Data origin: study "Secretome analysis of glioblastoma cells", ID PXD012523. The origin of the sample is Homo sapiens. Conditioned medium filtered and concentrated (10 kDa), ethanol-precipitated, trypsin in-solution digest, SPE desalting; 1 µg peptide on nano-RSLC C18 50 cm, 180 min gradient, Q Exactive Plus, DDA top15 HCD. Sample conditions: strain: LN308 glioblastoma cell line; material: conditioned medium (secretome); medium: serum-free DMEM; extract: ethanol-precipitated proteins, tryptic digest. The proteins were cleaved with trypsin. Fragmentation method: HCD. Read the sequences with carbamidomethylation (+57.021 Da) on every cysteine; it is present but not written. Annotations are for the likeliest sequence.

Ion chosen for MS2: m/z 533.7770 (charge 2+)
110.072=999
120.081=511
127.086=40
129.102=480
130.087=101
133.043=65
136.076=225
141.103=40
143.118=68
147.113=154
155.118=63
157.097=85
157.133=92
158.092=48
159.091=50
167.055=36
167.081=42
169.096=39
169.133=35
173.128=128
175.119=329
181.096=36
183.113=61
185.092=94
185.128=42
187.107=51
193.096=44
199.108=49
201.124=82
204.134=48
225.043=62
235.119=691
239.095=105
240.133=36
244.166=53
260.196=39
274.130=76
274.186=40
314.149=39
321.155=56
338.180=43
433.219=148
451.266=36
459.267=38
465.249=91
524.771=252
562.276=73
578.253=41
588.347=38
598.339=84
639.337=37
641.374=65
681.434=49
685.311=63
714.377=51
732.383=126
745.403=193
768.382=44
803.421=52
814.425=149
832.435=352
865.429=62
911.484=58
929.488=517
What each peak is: y(1) (175.119), y(2) (338.180), y(3) (451.266), y(4) (598.339), y(5) (745.403), y(6) (832.435), y(7) (929.488), y(7)^2+ (465.249), b(2) (235.119), y(1)-17 (158.092), y(2)-17 (321.155), y(6)-18 (814.425), y(7)-18 (911.484), p-18^2+ (524.771), internal PS-28 (157.097), internal PS-18 (167.081), internal PS (185.092), imm(H) (110.072), imm(F) (120.081), imm(Y) (136.076)
Putative peptide: HPSFFLYR
Estimated probability: 0.99
PTMs: none | Matched intensity: 61% | Cleavages seen: 7 of 7 | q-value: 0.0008 | Source protein: Cathepsin S (CTSS, P25774) | Species: Homo sapiens | Stretches of unproven order: none